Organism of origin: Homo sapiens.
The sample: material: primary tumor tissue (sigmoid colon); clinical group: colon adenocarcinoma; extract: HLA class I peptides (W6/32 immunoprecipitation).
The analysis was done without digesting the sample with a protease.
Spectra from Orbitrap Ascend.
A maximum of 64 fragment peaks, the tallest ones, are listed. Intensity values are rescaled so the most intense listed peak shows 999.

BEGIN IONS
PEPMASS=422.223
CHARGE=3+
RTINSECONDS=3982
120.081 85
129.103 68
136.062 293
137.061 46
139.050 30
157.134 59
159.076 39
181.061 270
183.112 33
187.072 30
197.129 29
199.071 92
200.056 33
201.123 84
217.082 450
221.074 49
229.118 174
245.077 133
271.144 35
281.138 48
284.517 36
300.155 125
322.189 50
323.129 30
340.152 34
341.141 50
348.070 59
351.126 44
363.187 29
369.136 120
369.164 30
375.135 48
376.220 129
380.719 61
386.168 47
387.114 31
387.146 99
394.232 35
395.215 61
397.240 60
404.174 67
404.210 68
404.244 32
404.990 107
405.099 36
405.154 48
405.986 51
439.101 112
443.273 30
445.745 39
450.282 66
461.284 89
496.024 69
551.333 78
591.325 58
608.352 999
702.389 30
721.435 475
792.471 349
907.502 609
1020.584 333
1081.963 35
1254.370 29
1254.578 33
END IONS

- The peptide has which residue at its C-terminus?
  The residue is phenylalanine (F).

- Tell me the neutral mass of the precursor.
  1263.647 Da; that is (m/z − 1.00728) times 3.

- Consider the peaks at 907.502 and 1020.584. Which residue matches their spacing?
  The peaks are 113.082 apart, matching leucine or isoleucine (L/I) with residue mass 113.084.

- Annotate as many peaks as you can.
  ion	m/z
y2+	322.189
y3+	450.282
y4+	551.333
y5+	608.352
y6+	721.435
y7+	792.471
y8+	907.502
y9+	1020.584
b2+	245.077
y5-NH3+	591.325
y8-NH3++	445.745
b3-H2O+	340.152
a2+	217.082
int GT	159.076
int DA	187.072
int LD-CO	201.123
int LD	229.118
int LDA	300.155
int GTKR	443.273
Imm-F	120.081

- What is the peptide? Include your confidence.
  DELDAIGTKRF [99%]

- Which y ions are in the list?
  y2, y3, y4, y5, y6, y7, y8 and y9.

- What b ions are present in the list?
  b2.

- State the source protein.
  26S proteasome regulatory subunit 6A (PSMC3, P17980), residues 286 to 296.